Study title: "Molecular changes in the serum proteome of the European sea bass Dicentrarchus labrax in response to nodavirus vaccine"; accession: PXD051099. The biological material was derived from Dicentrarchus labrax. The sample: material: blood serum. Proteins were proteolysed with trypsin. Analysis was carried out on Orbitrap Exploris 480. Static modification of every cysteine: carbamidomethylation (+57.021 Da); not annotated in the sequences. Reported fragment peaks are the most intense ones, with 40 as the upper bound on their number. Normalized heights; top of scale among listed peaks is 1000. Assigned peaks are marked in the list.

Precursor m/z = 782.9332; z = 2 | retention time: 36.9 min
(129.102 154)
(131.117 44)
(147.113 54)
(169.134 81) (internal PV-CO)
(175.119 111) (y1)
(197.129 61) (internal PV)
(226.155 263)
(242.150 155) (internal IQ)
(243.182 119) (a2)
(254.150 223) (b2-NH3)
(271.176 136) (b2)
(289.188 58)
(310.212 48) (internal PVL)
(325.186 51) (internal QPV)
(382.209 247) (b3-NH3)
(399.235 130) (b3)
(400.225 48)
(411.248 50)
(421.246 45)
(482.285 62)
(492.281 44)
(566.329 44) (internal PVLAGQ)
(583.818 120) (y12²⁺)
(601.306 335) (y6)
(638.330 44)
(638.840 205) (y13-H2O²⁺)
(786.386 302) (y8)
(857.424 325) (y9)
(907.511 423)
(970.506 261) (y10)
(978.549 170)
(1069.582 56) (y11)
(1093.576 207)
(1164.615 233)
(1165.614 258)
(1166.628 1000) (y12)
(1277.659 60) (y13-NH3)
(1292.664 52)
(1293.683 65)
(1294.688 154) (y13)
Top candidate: R(+0.98)IQPVLAGQPGQSGR (fairly high, 90%)
PTMs: citrullination on R1; Monoisotopic mass: 1563.8481 Da; Precursor error: +2.4 ppm; Taxon: Dicentrarchus labrax; Precursor neutral mass: 1563.852 Da